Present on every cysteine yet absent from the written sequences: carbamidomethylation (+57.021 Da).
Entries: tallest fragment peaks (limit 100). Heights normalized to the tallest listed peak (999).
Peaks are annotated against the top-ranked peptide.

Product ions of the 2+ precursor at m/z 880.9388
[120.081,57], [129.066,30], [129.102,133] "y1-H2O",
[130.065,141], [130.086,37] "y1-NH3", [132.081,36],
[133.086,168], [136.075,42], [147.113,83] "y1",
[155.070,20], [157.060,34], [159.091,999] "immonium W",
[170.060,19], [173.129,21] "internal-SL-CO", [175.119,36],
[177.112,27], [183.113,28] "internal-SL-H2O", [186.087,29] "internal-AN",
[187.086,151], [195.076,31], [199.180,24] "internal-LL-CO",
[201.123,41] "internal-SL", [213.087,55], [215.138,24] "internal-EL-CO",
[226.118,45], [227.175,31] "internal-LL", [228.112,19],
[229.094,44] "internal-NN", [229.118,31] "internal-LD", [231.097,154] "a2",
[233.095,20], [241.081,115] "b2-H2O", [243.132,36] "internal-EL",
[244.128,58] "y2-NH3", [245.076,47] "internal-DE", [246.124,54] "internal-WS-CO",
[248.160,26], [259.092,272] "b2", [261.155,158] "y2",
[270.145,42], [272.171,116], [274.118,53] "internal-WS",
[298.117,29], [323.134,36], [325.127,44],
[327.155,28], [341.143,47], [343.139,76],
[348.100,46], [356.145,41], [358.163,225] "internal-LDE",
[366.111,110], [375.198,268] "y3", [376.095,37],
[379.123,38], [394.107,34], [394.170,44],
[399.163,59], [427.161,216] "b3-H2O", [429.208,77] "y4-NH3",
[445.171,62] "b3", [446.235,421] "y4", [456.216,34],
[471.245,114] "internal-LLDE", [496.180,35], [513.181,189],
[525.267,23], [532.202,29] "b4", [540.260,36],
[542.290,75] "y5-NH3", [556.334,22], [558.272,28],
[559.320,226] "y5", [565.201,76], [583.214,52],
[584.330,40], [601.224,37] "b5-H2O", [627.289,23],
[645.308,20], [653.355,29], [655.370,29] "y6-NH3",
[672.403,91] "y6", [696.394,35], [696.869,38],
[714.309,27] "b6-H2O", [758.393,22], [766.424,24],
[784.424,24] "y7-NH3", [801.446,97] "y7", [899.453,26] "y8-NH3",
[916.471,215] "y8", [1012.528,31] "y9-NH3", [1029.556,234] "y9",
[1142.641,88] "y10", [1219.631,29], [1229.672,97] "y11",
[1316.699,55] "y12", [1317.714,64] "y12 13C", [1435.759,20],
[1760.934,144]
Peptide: EEWSSLLDELLANNK
Match probability: 99%
Formula: C77H121N19O28
Theoretical neutral mass: 1759.8628 Da
Precursor mass error: +0.1 ppm
Measured neutral mass: 1759.863 Da

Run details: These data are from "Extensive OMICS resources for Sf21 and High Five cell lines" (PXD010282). Organisms in this study: Spodoptera frugiperda and Trichoplusia ni. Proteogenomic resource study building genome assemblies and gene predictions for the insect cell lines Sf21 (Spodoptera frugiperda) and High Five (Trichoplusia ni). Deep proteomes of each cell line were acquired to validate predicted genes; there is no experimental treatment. Recorded for this sample: strain: Sf21; material: cells; extract: tryptic peptides, high pH reversed-phase prefractionated; method: MaxQuant Andromeda peak list, HCD FTMS. Proteolytic enzyme: trypsin. Peaks come from MaxQuant's processed lists, in which most multiply charged fragments are given as 1+.